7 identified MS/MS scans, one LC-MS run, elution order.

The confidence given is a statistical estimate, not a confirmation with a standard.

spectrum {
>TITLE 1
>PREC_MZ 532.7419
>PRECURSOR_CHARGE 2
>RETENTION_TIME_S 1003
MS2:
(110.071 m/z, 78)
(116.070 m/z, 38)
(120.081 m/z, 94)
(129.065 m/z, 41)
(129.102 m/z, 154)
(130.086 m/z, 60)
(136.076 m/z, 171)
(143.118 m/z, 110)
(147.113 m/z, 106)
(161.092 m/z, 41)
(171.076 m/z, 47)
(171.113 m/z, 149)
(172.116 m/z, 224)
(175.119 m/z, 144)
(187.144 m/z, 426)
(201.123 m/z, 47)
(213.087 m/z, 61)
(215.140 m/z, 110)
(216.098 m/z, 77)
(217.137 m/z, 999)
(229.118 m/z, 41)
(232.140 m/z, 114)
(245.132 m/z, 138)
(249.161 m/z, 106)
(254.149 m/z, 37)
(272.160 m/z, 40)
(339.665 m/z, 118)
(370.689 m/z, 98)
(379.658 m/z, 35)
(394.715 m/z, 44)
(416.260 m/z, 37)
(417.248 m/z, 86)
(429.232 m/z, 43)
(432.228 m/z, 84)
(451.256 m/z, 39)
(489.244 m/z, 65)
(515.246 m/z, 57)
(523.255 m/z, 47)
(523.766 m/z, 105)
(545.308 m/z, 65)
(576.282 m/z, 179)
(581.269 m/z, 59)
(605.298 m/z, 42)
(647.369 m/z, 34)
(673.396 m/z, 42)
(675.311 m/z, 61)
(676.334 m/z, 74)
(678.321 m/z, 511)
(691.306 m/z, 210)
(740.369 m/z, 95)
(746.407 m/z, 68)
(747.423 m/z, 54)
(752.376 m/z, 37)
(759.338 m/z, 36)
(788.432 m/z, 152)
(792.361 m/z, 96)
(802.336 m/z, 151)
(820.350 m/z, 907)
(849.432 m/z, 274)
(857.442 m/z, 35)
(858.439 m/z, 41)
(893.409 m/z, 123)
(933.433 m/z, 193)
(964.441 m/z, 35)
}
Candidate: MIEDSGPGMK
Estimated probability: 0.99
Runners-up: none close
Peak identities:
- y1+, 147.113
- y4+, 432.228
- y5+, 489.244
- y6+, 576.282
- y7+, 691.306
- y8+, 820.350
- y9+, 933.433
- b2+, 245.132
- y1-H2O+, 129.102
- y1-NH3+, 130.086
- y8-H2O+, 802.336
- a2+, 217.137
Further peaks fit a co-eluting peptide: VATNPSFDGR [z=2] - b2+ 171.113, y1+ 175.119, y2+ 232.140, b3+ 272.160, y5+ 581.269, y6+ 678.321, y7+ 792.361, y8+ 893.409, y9+ 964.441

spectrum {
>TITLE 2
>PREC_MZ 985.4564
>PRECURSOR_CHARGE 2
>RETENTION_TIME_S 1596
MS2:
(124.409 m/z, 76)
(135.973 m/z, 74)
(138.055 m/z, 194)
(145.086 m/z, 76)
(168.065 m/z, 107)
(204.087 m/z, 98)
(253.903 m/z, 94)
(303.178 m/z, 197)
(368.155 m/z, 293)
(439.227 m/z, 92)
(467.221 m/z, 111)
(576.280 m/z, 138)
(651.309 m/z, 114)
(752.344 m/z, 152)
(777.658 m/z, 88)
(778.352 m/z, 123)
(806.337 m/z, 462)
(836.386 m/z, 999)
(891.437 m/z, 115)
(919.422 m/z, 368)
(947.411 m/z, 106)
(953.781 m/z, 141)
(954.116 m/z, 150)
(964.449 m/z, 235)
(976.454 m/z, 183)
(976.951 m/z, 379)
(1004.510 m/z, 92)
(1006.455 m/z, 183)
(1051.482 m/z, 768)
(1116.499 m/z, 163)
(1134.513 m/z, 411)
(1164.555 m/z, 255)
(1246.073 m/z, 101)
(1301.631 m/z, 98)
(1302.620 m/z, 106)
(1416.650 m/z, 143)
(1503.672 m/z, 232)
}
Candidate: [Gln->pyro-Glu]-QQQVSDHISQPYGSEQR
Estimated probability: 0.99
Runners-up: none close
Peak identities:
- y2+, 303.178
- y5+, 576.280
- y7+, 836.386
- y8+, 964.449
- y9+, 1051.482
- y10+, 1164.555
- y11+, 1301.631
- y11++, 651.309
- y12+, 1416.650
- y13+, 1503.672
- y13++, 752.344
- b3+, 368.155
- b4+, 467.221
- b7+, 806.337
- b8+, 919.422
- b9+, 1006.455
- b10+, 1134.513
- y8-NH3+, 947.411
- b10-H2O+, 1116.499
- a4+, 439.227
- prec-H2O++, 976.454
- prec-NH3++, 976.951

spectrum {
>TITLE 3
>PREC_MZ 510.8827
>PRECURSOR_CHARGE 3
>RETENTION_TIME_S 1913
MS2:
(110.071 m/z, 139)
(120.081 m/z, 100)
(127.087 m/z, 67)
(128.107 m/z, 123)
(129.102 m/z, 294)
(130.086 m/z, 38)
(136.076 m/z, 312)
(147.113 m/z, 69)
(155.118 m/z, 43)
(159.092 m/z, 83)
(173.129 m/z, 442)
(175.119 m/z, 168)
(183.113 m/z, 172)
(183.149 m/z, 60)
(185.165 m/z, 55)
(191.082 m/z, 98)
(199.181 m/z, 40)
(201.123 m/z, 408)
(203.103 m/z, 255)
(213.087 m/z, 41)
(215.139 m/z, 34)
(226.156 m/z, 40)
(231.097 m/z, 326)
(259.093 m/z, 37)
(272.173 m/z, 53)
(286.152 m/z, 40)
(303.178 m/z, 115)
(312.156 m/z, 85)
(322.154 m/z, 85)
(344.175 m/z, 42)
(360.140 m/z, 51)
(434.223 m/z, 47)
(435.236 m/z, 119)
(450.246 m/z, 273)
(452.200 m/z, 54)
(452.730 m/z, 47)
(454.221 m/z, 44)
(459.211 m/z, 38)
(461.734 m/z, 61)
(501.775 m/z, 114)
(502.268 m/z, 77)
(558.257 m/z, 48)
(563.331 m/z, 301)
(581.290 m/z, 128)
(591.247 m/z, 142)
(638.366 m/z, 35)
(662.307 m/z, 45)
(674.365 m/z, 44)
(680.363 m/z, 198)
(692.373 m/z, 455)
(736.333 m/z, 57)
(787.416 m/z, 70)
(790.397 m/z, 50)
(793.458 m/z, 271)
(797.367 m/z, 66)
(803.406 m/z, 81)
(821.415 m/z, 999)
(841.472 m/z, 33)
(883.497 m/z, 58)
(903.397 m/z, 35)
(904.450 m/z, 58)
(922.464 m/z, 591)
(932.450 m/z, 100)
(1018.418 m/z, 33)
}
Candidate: YWYDSEHDPYR
Estimated probability: 0.90
Runners-up: none close
Peak identities:
- y1+, 175.119
- y3+, 435.236
- y7+, 903.397
- y7++, 452.200
- y8+, 1018.418
- y9++, 591.247
- a2+, 322.154
- immonium H, 110.071
- immonium Y, 136.076
- immonium W, 159.092

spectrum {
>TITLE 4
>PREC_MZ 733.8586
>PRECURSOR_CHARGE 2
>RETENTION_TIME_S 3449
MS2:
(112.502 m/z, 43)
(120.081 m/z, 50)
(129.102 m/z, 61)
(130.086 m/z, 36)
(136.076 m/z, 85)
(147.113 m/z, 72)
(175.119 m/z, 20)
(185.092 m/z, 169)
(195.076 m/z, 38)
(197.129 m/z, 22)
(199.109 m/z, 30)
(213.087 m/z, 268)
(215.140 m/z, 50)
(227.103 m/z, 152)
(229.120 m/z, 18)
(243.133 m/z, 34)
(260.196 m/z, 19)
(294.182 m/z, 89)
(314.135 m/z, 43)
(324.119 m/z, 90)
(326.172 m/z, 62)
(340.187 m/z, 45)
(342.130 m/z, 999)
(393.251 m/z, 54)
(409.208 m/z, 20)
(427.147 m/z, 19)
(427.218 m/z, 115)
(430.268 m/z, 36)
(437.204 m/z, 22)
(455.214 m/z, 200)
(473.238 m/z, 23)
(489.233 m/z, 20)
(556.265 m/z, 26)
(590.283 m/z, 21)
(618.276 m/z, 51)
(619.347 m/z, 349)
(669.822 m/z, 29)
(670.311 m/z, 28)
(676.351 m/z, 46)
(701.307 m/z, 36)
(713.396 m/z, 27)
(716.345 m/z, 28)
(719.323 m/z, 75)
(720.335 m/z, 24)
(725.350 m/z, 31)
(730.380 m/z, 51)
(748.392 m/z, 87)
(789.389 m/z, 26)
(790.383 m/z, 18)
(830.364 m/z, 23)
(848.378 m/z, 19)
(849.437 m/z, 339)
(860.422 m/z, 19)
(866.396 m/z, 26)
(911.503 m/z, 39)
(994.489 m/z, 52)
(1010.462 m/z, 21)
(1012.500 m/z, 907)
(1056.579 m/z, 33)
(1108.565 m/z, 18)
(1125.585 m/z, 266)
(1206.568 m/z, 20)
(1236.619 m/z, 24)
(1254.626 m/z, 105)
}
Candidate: DPEIYTEPEVFK
Estimated probability: 0.99
Runners-up: none close
Peak identities:
- y1+, 147.113
- y2+, 294.182
- y3+, 393.251
- y5+, 619.347
- y6+, 748.392
- y7+, 849.437
- y8+, 1012.500
- y9+, 1125.585
- y10+, 1254.626
- b2+, 213.087
- b3+, 342.130
- b4+, 455.214
- b5+, 618.276
- b6+, 719.323
- y1-H2O+, 129.102
- y1-NH3+, 130.086
- y6-H2O+, 730.380
- y8-H2O+, 994.489
- y9-NH3+, 1108.565
- y10-H2O+, 1236.619
- b2-H2O+, 195.076
- b3-H2O+, 324.119
- b4-H2O+, 437.204
- b7-H2O+, 830.364
- a2+, 185.092
- a3+, 314.135
- a4+, 427.218
- a5+, 590.283
- prec-NH3++, 725.350
- PE-CO internal, 199.109
- EI-CO internal, 215.140
- PE internal, 227.103
- EV internal, 229.120
- EI internal, 243.133
- PEV internal, 326.172
- PEI internal, 340.187
- PEVF internal, 473.238
- immonium F, 120.081
- immonium Y, 136.076

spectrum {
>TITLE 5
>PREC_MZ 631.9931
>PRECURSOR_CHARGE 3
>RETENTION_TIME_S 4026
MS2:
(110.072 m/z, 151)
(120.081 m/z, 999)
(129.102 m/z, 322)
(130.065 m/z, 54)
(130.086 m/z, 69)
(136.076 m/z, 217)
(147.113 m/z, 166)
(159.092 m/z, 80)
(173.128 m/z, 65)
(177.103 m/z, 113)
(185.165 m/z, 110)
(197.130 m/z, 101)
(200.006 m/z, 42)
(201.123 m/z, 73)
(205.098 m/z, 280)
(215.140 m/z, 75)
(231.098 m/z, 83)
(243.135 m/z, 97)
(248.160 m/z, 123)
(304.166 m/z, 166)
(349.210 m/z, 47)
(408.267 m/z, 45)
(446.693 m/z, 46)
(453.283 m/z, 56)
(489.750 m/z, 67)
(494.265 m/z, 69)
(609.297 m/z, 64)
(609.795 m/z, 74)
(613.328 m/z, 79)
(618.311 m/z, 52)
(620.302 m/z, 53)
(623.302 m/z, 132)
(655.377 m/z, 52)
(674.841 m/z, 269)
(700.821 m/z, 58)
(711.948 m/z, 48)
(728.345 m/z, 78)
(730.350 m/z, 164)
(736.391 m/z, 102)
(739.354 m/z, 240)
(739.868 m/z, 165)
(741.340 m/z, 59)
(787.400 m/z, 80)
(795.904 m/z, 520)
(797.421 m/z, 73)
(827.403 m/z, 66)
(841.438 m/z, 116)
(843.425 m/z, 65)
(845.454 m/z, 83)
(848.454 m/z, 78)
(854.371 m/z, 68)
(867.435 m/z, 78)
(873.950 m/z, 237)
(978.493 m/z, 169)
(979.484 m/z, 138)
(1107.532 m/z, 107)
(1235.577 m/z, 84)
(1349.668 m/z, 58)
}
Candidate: FGVLELQEHLDTYTTK
Estimated probability: 0.99
Runners-up: none close
Peak identities:
- y1+, 147.113
- y2+, 248.160
- y3+, 349.210
- y5+, 613.328
- y6+, 728.345
- y7+, 841.438
- y8+, 978.493
- y8++, 489.750
- y9+, 1107.532
- y10+, 1235.577
- y11++, 674.841
- y12++, 739.354
- y13++, 795.904
- y15++, 873.950
- b2+, 205.098
- b3+, 304.166
- y1-H2O+, 129.102
- y1-NH3+, 130.086
- y4-H2O+, 494.265
- y10-H2O++, 609.297
- y10-NH3++, 609.795
- y12-H2O++, 730.350
- y13-NH3++, 787.400
- a2+, 177.103
- LE-CO internal, 215.140
- LE internal, 243.135
- immonium H, 110.072
- immonium F, 120.081
- immonium Y, 136.076

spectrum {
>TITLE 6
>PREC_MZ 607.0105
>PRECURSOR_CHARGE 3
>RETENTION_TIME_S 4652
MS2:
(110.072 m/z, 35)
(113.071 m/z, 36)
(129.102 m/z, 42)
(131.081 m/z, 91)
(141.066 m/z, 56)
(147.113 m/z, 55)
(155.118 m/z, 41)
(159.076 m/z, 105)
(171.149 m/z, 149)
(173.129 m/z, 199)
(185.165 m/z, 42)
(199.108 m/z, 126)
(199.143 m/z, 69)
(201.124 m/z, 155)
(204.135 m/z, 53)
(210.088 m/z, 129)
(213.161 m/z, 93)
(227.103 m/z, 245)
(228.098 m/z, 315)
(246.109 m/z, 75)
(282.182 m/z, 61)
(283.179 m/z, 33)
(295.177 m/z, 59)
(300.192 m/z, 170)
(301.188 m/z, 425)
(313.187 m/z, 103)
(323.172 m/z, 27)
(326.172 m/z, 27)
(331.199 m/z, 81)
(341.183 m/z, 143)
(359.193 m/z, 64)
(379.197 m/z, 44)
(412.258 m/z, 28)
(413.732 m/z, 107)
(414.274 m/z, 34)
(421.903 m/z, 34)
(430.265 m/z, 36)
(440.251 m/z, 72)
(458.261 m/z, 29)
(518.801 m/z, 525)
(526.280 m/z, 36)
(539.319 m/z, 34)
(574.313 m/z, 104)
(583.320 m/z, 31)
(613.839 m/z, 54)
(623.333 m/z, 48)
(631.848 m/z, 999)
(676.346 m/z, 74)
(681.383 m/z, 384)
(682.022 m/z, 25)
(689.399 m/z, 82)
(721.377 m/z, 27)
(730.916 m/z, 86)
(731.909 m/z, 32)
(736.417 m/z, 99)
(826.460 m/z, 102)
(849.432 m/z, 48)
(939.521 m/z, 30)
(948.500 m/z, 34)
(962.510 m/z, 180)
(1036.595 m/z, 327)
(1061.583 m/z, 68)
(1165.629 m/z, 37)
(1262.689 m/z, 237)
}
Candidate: GTSIVVPEPLHFQLPGK
Estimated probability: 0.99
Runners-up: none close
Peak identities:
- y1+, 147.113
- y2+, 204.135
- y3+, 301.188
- y4+, 414.274
- y6+, 689.399
- y7+, 826.460
- y7++, 413.732
- y9+, 1036.595
- y9++, 518.801
- y10+, 1165.629
- y10++, 583.320
- y11+, 1262.689
- y11++, 631.848
- y12++, 681.383
- y13++, 730.916
- b2+, 159.076
- b3+, 246.109
- b4+, 359.193
- b5+, 458.261
- y1-H2O+, 129.102
- y3-H2O+, 283.179
- y10-H2O++, 574.313
- y11-NH3++, 623.333
- b2-H2O+, 141.066
- b3-H2O+, 228.098
- b4-H2O+, 341.183
- b5-H2O+, 440.251
- b6-H2O+, 539.319
- a2+, 131.081
- a4+, 331.199
- a5+, 430.265
- VV-CO internal, 171.149
- SI-CO internal, 173.129
- IV-CO internal, 185.165
- PE-CO internal, 199.108
- VV internal, 199.143
- SI internal, 201.124
- IV internal, 213.161
- PE internal, 227.103
- SIV-H2O internal, 282.182
- SIV internal, 300.192
- VPE internal, 326.172
- LHFQ internal, 526.280
- PLHFQL internal, 736.417
- immonium H, 110.072

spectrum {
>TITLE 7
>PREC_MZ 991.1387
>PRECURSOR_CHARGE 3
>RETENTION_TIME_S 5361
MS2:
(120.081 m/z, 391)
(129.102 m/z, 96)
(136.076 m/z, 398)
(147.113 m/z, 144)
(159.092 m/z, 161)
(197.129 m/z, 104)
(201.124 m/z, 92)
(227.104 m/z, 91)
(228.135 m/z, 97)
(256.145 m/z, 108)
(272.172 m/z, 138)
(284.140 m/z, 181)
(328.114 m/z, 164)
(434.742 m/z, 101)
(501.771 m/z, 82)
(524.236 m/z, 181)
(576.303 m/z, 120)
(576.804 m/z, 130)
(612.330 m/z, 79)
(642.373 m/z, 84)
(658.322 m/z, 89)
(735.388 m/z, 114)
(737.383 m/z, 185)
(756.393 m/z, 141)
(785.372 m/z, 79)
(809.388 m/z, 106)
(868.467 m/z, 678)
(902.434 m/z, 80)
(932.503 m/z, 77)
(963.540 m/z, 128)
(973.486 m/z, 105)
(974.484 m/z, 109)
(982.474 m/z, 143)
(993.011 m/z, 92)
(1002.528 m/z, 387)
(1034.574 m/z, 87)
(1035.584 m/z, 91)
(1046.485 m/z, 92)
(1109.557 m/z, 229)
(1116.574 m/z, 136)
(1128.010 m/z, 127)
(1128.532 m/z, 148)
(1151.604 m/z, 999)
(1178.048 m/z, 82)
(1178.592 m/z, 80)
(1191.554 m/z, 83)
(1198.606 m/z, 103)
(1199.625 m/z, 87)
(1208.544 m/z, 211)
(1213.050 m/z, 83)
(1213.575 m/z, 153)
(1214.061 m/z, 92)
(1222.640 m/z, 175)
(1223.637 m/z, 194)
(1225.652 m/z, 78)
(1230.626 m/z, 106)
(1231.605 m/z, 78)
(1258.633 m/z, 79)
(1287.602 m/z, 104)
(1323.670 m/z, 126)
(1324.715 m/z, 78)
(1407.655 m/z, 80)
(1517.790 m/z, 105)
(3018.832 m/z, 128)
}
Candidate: LLDDGFGMDPFPDDLTAPWPEWALPR
Estimated probability: 0.90
Runners-up: none close
Peak identities:
- y2+, 272.172
- y5+, 642.373
- y7+, 868.467
- y7++, 434.742
- y9+, 1151.604
- y9++, 576.303
- y10+, 1222.640
- y11+, 1323.670
- b11+, 1208.544
- PDD internal, 328.114
- immonium F, 120.081
- immonium W, 159.092
- y9++ isotope, 576.804
- y10+ isotope, 1223.637

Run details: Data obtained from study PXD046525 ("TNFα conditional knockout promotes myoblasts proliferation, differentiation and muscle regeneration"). Taxon: Mus musculus. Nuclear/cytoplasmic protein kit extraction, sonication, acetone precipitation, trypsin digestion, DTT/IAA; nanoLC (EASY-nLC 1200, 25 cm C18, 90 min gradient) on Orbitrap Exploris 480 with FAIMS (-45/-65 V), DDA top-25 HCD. The sample: material: primary myoblasts; genotype: floxed control (Tnf flox); time: 2 days differentiation; extract: cytoplasmic protein fraction. enzyme=trypsin. Instrument used: Orbitrap Exploris 480. Fragmentation used: HCD.